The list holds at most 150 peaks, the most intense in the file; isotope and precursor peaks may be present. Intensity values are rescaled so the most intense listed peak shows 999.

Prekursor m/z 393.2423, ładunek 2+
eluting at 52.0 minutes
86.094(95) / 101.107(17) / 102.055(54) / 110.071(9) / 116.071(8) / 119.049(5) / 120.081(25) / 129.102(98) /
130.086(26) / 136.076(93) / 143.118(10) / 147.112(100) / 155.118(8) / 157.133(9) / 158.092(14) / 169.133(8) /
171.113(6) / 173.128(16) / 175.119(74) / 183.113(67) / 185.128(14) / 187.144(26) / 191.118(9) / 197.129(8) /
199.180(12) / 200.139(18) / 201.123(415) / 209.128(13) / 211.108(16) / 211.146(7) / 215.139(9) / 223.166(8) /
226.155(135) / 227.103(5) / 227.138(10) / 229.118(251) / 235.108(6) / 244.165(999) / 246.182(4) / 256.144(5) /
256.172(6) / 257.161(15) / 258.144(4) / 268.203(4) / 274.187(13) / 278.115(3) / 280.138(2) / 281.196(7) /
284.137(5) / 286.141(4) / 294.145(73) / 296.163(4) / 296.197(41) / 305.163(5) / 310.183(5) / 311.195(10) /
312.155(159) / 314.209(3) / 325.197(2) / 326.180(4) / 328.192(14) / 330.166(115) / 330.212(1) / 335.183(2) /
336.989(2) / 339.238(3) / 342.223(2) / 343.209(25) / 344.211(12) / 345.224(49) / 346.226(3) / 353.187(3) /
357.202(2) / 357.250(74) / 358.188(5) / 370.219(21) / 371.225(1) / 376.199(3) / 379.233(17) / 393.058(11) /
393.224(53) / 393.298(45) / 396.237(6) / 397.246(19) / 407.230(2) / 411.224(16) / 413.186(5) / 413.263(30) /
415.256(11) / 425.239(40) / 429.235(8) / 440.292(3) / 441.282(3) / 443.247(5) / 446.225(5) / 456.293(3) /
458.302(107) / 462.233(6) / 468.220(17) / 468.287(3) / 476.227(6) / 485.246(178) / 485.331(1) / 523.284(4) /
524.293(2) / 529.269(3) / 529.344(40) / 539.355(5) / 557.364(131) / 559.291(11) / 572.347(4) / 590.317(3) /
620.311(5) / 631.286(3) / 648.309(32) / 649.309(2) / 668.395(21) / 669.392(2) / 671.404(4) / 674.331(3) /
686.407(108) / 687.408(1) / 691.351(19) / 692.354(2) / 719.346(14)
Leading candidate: VEVTIPK (0.99)
Modified residues: none | Formula: C36H64N8O11 | Calculated mass: 784.4695 Da | Matched intensity: 67% | Backbone bonds with an ion: 6 of 6 | Neutral mass: 784.470 Da
Fragment matches: immonium K 101.107, immonium E 102.055, y1-H2O 129.102, y1-NH3 130.086, y1 147.112, int TI-CO 187.144, int TI-H2O 197.129, a2 201.123, b2-H2O 211.108, int IP 211.146, int TI 215.139, y2-H2O 226.155, y2-NH3 227.138, b2 229.118, y2 244.165, int VTI-H2O 296.197, int EVT-H2O 312.155, int VTI 314.209, int EVT 330.166, y3-H2O 339.238, y3 357.250, b4-H2O 411.224, b4 429.235, y4-H2O 440.292, int EVTI 443.247, y4 458.302, y5-H2O 539.355, y5 557.364, y6-H2O 668.395, y6-H2O M+1 669.392, y6 686.407, y6 M+1 687.408
Looks chimeric with: RVNDYALAVR, 3+, precursor 392.89. Ions: y1 175.119, y2 274.187, y3 345.224, b3 370.219, b4 485.246, y5 529.344, b5 648.309, b6 719.346

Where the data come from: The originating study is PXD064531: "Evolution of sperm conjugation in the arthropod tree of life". The sample: organism: Cuerna striata; material: spermatostyles (pooled from several males); extract: SDS-PAGE gel slice, in-gel tryptic digest; fraction: gel slice 2. Cleavage enzyme: trypsin. Which instrument? Orbitrap Fusion Lumos.